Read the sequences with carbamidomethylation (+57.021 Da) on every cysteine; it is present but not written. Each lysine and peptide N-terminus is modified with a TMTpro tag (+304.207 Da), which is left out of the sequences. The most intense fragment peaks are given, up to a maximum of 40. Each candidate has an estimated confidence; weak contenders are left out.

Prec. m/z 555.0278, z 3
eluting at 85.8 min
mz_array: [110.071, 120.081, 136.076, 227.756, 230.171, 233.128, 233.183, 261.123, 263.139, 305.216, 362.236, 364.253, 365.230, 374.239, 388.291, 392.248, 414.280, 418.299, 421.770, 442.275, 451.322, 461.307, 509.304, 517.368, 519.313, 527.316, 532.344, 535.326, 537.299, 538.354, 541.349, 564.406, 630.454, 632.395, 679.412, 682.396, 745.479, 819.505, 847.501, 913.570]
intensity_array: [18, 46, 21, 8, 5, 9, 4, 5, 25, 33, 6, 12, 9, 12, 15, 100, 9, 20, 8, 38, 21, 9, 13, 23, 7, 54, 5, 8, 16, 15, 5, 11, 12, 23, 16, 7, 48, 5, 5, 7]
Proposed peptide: VDLPLAVLSK, high, 90%
Mods: only the fixed ones
Molecular formula: C65[13C]14H137N13[15N]4O20
Precursor mass error: +2.3 ppm
Cleavages seen: 5 of 9
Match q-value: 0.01
Source protein: dCTP pyrophosphatase 1 (DCTPP1, Q9H773)
Protein positions: 112-121
Measured neutral mass: 1662.062 Da
Order not fixed by the main ion series: V1-D2, P4-A6, V7-L8
Identified fragments: cleaved tag 305.216; b3 632.395; y1 451.322; y2 538.354; b6 913.570; b2 519.313

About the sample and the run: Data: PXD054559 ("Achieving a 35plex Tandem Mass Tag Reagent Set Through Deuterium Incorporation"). Sample source (organism): Homo sapiens. Conditions of this sample: material: cells. The enzyme used for digestion was trypsin. Acquired with HCD fragmentation.